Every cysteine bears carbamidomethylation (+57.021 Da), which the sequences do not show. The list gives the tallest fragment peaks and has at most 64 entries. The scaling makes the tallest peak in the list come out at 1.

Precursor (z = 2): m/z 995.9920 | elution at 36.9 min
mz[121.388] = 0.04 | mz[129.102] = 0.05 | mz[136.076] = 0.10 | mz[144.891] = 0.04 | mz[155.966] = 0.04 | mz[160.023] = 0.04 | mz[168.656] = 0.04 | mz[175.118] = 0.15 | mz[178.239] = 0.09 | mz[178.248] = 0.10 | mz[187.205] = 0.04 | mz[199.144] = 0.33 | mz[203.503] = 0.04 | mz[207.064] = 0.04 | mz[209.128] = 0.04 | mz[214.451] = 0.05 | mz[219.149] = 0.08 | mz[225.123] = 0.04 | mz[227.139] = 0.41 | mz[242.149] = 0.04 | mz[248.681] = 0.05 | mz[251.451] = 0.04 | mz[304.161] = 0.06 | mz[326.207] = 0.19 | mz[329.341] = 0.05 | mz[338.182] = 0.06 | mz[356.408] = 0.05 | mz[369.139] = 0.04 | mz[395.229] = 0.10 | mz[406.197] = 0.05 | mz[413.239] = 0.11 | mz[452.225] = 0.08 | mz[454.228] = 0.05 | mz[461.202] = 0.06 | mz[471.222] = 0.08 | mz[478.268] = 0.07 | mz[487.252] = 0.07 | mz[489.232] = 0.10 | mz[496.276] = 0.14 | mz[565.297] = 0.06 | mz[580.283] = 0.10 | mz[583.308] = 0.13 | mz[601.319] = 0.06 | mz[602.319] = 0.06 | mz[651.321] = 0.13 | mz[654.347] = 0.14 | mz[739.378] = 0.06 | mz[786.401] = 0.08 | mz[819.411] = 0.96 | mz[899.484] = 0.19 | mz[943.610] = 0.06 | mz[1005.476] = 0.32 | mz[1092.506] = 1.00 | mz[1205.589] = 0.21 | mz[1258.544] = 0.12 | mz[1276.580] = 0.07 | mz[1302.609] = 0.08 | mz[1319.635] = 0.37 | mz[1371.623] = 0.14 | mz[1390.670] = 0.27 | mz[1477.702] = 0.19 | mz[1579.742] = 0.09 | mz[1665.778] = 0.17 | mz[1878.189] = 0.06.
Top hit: (+42.01)-AIVSTSANISGEPAAQNYR
Est. probability: 85%
Next best: something else, 15%
PTMs: acetylation on the N-terminus
Calculated mass: 1989.9756 Da
Precursor error: -3.1 ppm
Explained intensity: 73%
Backbone bonds with an ion: 15 of 18
Precursor neutral mass: 1989.969 Da
Order not fixed by the main ion series: A1-I2, G11-E12, P13-A14
Marked peaks: immonium Y 136.076, y1 175.118, a2 199.144, b2-18 209.128, b2 227.139, b3 326.207, y2 338.182, b4-18 395.229, b4 413.239, y3 452.225, b5-18 496.276, y4 580.283, b6-18 583.308, b6 601.319, y5 651.321, b7-18 654.347, b8 786.401, y7 819.411, b9 899.484, y9 1005.476, y10 1092.506, y11 1205.589, y12-17 1302.609, y12 1319.635, y13 1390.670, y14 1477.702, y16 1665.778

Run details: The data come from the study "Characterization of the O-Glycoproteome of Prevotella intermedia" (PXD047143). Sample from Prevotella intermedia ATCC 25611 = DSM 20706. Sample details: strain: ATCC 25611. Proteins were digested with trypsin. Spectra were recorded on Orbitrap Fusion Lumos using HCD fragmentation.